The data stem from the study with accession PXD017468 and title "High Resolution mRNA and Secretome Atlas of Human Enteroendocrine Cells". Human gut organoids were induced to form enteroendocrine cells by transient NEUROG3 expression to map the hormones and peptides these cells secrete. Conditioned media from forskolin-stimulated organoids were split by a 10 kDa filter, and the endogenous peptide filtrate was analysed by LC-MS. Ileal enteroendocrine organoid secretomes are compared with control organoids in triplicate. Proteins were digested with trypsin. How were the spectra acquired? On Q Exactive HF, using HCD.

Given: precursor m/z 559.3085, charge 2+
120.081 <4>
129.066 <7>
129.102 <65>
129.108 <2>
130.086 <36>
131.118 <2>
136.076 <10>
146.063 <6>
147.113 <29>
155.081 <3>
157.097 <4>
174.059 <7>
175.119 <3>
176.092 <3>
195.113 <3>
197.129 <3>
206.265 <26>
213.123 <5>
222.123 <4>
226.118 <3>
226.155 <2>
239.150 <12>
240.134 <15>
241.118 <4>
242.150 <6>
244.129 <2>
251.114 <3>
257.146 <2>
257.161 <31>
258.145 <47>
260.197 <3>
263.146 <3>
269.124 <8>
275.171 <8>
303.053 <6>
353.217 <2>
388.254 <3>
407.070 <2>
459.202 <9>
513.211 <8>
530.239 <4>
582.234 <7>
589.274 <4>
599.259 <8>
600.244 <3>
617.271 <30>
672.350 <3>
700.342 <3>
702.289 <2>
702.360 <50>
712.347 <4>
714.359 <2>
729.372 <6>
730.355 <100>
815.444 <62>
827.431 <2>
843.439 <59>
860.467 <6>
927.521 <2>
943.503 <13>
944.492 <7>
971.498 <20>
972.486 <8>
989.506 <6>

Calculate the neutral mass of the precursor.
Take the m/z, subtract 1.00728, multiply what remains by 2, and you get 1116.602 Da.

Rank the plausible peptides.
[+42.0106]-MERASLIQK
Conf.: very strong, 99%

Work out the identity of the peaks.
129.102	y_1-H2O
130.086	y_1-NH3
146.063	a_1
147.113	y_1
174.059	b_1
242.150	internal-IQ
257.161	y_2-H2O
258.145	y_2-NH3
275.171	y_2
388.254	y_3
459.202	b_3
513.211	b_4-NH3
530.239	b_4
589.274	a_5
599.259	b_5-H2O
600.244	b_5-NH3
617.271	b_5
702.360	a_6
712.347	b_6-H2O
730.355	b_6
815.444	a_7
843.439	b_7
927.521	y_8-NH3
943.503	a_8
971.498	b_8

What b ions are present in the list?
b1, b3, b4, b5, b6, b7 and b8.

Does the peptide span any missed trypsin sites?
Total missed: 1 (after R3).